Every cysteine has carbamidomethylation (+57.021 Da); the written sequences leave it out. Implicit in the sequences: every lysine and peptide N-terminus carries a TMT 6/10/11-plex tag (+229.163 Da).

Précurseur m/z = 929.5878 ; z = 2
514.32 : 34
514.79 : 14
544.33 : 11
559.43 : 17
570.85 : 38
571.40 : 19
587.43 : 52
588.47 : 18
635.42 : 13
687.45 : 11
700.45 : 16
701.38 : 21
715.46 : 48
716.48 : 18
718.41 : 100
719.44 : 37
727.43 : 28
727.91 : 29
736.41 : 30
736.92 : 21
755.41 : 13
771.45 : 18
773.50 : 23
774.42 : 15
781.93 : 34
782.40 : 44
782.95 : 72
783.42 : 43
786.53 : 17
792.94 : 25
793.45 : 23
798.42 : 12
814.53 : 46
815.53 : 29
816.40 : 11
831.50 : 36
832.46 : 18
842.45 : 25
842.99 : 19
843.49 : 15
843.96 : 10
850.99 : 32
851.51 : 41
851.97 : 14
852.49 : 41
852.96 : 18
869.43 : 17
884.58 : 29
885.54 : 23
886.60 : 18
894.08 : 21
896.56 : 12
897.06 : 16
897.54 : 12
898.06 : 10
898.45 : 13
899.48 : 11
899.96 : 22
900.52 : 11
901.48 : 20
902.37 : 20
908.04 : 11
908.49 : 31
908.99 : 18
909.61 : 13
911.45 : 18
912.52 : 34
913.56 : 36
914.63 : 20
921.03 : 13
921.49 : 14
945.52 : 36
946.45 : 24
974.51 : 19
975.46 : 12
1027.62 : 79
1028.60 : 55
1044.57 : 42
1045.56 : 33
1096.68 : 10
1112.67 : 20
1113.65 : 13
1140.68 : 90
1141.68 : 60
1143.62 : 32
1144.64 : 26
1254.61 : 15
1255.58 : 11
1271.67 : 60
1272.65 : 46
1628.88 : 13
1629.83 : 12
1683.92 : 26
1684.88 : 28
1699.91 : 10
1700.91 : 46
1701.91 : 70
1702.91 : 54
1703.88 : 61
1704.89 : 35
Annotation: 718.41 [y6] | 831.50 [y7 +I] | 945.52 [y8 +N] | 1044.57 [y9 +V] | 1143.62 [y10 +V] | 1271.67 [y11 +Q] | 587.43 [b1 +K] | 715.46 [b2 +Q] | 814.53 [b3 +V] | 913.56 [b4 +V] | 1027.62 [b5 +N] | 1140.68 [b6 +I] | 570.85 [b6 2+] | 1683.92 [b11] | 701.38 [y6-NH3] | 896.56 [b4-NH3] | 559.43 [a1] | 687.45 [a2] | 786.53 [a3] | 588.47 [b1 iso1] | 716.48 [b2 iso1] | 719.44 [y6 iso1] | 815.53 [b3 iso1] | 832.46 [y7 iso1] | 914.63 [b4 iso1] | 946.45 [y8 iso1] | 1028.60 [b5 iso1] | 1045.56 [y9 iso1] | 1141.68 [b6 iso1] | 1144.64 [y10 iso1] | 1272.65 [y11 iso1] | 1684.88 [b11 iso1]
ID: KQVVNIPSFIVR, secure, 99%
Mass error: +0.2 ppm
Intensity explained: 44%
Cleavages seen: 7 of 11
Source protein: Small ribosomal subunit protein uS4 (RPS9, P46781)
Residues: 139-150

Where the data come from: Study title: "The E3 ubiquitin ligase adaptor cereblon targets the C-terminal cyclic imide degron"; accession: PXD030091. Species in the dataset: Homo sapiens and Bos taurus. Sample conditions: strain: HEK293T; material: cells. The protein sample was treated with trypsin for digestion. Run on Orbitrap Fusion Lumos, fragmented with CID. Fragment masses are of low resolution, good to about 0.5 m/z.